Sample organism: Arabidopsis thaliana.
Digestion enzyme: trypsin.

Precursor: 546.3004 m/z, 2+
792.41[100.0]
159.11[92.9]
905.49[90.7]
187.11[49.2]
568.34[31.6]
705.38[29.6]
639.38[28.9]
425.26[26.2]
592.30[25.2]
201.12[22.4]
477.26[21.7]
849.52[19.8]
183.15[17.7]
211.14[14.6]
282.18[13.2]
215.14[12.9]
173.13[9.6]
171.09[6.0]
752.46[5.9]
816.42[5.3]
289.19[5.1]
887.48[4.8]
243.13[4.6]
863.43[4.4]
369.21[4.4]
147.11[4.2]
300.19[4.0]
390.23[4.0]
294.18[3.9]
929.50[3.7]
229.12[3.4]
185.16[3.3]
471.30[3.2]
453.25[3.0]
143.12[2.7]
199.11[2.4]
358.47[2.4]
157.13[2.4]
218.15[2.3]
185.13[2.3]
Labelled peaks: y1 (147.11), a2 (159.11), b2 (187.11), y2-NH3 (201.12), y2 (218.15), internal LD (229.12), b3-H2O (282.18), y3 (289.19), b3 (300.19), b4-H2O (369.21), y4 (390.23), y9²⁺ (453.25), y5 (477.26), y6 (592.30), y7 (705.38), y8 (792.41), y9-H2O (887.48), y9 (905.49)
Peptide: SVLSLDSTAAK
Chance of being right: 0.99
PTMs: none
Elemental formula: C46H82N12O18
Error: -0.7 ppm
Share of listed intensity explained: 69%
Bonds covered: 9 of 10
Measured neutral mass: 1090.586 Da
Cleavage: one end was not made by the enzyme